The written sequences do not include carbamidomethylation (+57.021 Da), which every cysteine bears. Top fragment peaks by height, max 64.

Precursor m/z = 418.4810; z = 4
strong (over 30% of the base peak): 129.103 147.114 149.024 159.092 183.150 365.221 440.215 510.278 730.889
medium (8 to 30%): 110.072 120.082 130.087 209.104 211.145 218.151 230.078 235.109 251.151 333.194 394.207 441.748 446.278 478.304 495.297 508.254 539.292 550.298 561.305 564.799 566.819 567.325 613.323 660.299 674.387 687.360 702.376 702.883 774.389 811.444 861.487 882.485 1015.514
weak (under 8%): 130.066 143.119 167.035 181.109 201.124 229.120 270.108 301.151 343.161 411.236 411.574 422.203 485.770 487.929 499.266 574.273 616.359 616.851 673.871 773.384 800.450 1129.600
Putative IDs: {"PLGGDVLHAHLDIWK": "almost certain, 99%"}
Modifications: none | Formula: C78H119N21O20 | Monoisotopic mass: 1669.8940 Da | Explained intensity: 61% | Taxon: Homo sapiens | Observed mass: 1669.895 Da
Fragment assignments: Imm-H (110.072) | y1-H2O (129.103) | y1-NH3 (130.087) | y1 (147.114) | Imm-W (159.092) | int(HA-CO) (181.109) | a2 (183.150) | int(LD-CO) (201.124) | int(HA) (209.104) | b2 (211.145) | int(LD) (229.120) | int(GGD) (230.078) | int(LH) (251.151) | y2 (333.194) | int(LGGD) (343.161) | y10(3+) (411.236) | y10(3+) M+1 (411.574) | b5-H2O (422.203) | b5 (440.215) | y7(2+) (441.748) | y3 (446.278) | b10(2+) (499.266) | y8(2+) (510.278) | b6 (539.292) | y4 (561.305) | y9(2+) (566.819) | y9(2+) M+1 (567.325) | b12(2+) (613.323) | y10(2+) (616.359) | y11(2+) (673.871) | y5 (674.387) | y12(2+) (702.376) | y12(2+) M+1 (702.883) | y13(2+) (730.889) | y6 (811.444) | y7 (882.485)

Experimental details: Source species: Homo sapiens. The data were collected using HCD fragmentation.